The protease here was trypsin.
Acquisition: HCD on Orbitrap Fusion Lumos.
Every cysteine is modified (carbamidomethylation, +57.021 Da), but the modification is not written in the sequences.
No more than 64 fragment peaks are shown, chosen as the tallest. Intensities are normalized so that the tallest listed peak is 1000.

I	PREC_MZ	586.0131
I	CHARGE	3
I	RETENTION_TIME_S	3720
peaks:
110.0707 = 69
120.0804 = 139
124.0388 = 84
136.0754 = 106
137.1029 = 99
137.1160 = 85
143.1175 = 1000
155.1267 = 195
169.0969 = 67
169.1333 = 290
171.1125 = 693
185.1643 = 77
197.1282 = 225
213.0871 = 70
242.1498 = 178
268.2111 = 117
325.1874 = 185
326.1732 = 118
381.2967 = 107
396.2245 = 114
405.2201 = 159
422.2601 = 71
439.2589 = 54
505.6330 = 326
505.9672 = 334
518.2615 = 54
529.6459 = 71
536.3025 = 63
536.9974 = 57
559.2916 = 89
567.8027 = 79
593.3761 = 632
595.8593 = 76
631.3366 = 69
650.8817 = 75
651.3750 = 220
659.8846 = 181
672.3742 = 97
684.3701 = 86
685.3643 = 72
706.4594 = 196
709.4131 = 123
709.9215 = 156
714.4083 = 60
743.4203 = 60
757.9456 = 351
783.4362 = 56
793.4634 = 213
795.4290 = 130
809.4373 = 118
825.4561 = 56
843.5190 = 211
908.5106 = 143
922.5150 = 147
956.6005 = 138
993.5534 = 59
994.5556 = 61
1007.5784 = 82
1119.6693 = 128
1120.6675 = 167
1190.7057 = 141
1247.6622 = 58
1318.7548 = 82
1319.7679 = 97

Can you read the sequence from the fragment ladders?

With m/z 586.0131 and charge 3+, the precursor has a neutral mass of 1755.017 Da.

y ladder, read from the C-terminal end, beginning with water plus a proton (19.018):
y1 155.1267: +136.1089 = K(+8.01)
y2 268.2111: +113.0844 = L/I
y3 381.2967: +113.0856 = L/I
y5 593.3761: +212.0794 = possibly D + P (order not shown)
y6 706.4594: +113.0833 = L/I
y7 843.5190: +137.0596 = H
y8 956.6005: +113.0815 = L/I
y9 1119.6693: +163.0688 = Y
y10 1190.7057: +71.0364 = A
y11 1318.7548: +128.0491 = Q
Last y ion to whole peptide (MH+): 437.27 = a gap (residues unknown)

Series: b; read from: N-terminus; start: a proton (1.007):
b2 171.1125: +170.1052 = possibly A + V, or G + L/I (order not shown)
b3 242.1498: +71.0373 = A

From b 242.1498, y 1318.7548 and the neutral mass: 196.13 = possibly P + V (order not shown)

Result: [gap 170.1052]A[gap 196.13]QAYLHL[gap 212.0794]LLK[+8.0142], incomplete where a mass is shown. Mass does not tell L from I, so L stands for either.

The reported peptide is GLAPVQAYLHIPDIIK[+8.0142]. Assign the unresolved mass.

170.1052 = GL (calculated 170.106)
196.13 = PV (calculated 196.121)
212.0794 = PD (calculated 212.080)
Peptide mass: 1755.017 Da (calculated).

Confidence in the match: 99%
What each peak is: imm. H at 110.0707, imm. Y at 136.0754, y1-H2O at 137.1160, a2 at 143.1175, y1 at 155.1267, internal AP at 169.0969, internal PV-CO at 169.1333, b2 at 171.1125, internal PV at 197.1282, internal PD at 213.0871, b3 at 242.1498, y2 at 268.2111, internal PVQ at 325.1874, internal IPD at 326.1732, y3 at 381.2967, internal APVQ at 396.2245, y7^2+ at 422.2601, internal IPDI at 439.2589, y13^3+ at 505.6330, y13^3+ isotope at 505.9672, internal PVQAY at 559.2916, y5 at 593.3761, y10^2+ at 595.8593, y11-H2O^2+ at 650.8817, y11-NH3^2+ at 651.3750, y11^2+ at 659.8846, internal PVQAYL at 672.3742, y6 at 706.4594, y12^2+ at 709.4131, y13^2+ at 757.9456, y14^2+ at 793.4634, y7 at 843.5190, y8 at 956.6005, y9 at 1119.6693, y9 isotope at 1120.6675, y10 at 1190.7057, y11 at 1318.7548, y11 isotope at 1319.7679